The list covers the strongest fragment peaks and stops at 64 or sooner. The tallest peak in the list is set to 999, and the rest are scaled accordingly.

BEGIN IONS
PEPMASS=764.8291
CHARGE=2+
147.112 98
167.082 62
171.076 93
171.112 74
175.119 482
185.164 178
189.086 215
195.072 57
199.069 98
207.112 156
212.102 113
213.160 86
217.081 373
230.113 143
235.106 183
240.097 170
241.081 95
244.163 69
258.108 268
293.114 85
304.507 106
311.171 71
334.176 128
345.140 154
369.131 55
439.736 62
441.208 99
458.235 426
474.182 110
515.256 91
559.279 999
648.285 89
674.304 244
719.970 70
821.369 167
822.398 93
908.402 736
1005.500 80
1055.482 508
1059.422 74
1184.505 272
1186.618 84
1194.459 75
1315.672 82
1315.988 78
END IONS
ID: SEQEFSFDTPADR
P(correct): 99%
PTMs: none; Error: -2.7 ppm; Bonds covered: 9 of 12; Neutral mass: 1527.644 Da; Order not fixed by the main ion series: S1-E2, P10-D12
Peak labels:
175.119	y1
189.086	a2
199.069	b2-H2O
207.112	FS-CO internal
217.081	b2
230.113	EQ-CO internal
235.106	FS internal
240.097	EQ-H2O internal
258.108	EQ internal
345.140	b3
441.208	y4-NH3
458.235	y4
474.182	b4
559.279	y5
648.285	y11-NH3++
674.304	y6
821.369	y7
908.402	y8
1055.482	y9
1184.505	y10

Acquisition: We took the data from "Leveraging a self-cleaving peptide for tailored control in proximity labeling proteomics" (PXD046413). The sample derives from Homo sapiens. For digestion, trypsin was used. Tandem mass spectra were obtained on Q Exactive HF. Charge deconvolution was applied to those fragments whose charge was readable.